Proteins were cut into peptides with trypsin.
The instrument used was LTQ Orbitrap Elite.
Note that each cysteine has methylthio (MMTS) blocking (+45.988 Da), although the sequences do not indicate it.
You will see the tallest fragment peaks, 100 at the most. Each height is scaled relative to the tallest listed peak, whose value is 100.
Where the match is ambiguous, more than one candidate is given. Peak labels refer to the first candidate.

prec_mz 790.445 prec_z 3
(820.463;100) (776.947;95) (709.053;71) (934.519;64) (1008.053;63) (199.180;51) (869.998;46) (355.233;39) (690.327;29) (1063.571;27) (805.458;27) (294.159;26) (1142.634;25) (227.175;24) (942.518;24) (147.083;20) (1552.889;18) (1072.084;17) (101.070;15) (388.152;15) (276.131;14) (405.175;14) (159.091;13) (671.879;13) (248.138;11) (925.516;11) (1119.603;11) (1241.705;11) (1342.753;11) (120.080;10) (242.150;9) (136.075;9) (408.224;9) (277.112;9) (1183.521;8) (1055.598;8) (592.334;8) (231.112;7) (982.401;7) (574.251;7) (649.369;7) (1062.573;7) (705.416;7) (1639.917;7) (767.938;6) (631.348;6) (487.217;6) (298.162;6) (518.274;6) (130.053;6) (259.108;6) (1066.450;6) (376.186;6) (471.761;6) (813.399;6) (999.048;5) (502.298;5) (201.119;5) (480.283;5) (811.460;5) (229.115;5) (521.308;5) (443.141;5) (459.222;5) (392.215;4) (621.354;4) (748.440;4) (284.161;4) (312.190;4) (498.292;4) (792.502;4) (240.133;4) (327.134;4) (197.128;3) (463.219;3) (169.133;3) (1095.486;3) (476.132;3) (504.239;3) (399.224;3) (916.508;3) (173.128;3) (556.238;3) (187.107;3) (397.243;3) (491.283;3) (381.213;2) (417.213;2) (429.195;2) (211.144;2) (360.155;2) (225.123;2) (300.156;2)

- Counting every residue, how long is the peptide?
  21 amino acid residues.

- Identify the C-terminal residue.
  Lysine, K.

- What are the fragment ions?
  y15++ = 820.463; y14++ = 776.947; y17++ = 934.519; y18++ = 1008.053; a2+ = 199.180; y16++ = 869.998; b3+ = 355.233; y19-NH3++ = 1063.571; y7+ = 805.458; internal HGV = 294.159; y10+ = 1142.634; b2+ = 227.175; y8+ = 942.518; y14+ = 1552.889; y19++ = 1072.084; immonium Q = 101.070; internal QFE = 405.175; y12++ = 671.879; y17-H2O++ = 925.516; y11+ = 1241.705; y12+ = 1342.753; immonium F = 120.080; internal IQ = 242.150; y3+ = 408.224; y9+ = 1055.598; y5+ = 649.369; y15+ = 1639.917; y14-H2O++ = 767.938; b5+ = 631.348; internal FEV = 376.186; y8++ = 471.761; y18-H2O++ = 999.048; b4+ = 502.298; b15++ = 811.460; y4+ = 521.308; y11++ = 621.354; y6+ = 748.440; internal VSP = 284.161; internal PLT = 312.190; internal PLTVS = 498.292; internal FEVS = 463.219; internal SPLT = 399.224; b17-NH3++ = 916.508; internal VS = 187.107; internal VSPL = 397.243; internal PL = 211.144

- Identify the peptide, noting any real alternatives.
  1. LIQFEVSPLTVSLHGVQLNFK | 99%

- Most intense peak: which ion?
  The signal at m/z 820.463 is annotated y15++: the last 15 residues (SPLTVSLHGVQLNFK), charge 2+.